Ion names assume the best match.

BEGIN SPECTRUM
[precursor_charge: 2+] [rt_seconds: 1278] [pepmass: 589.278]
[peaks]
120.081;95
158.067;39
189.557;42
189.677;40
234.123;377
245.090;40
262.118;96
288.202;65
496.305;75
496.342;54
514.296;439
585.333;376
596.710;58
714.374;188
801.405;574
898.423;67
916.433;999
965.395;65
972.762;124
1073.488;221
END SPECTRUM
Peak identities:
120.08  immonium F
234.12  a2
245.09  b2-NH3
262.12  b2
288.20  y2
514.30  y4
585.33  y5
714.37  y6
801.41  y7
898.42  y8-H2O
916.43  y8
Best candidate: NFDSEAPEIR (confident)
Molecular formula: C50H76N14O19 | Monoisotopic mass: 1176.5411 Da | Intensity explained: 82% | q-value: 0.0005 | Source protein: CLASP domain-containing protein (SS50377_14984, V6LMM6) | Protein positions: 895-904 | Species: Spironucleus salmonicida | Order not fixed by the main ion series: N1-F2, P7-E8, I9-R10

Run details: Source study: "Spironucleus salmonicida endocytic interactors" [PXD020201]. Sampled organism(s): Spironucleus salmonicida. Conditions of this sample: extract: native anti-HA co-immunoprecipitation eluate. Cleaved with trypsin. Which instrument? Orbitrap Fusion Lumos.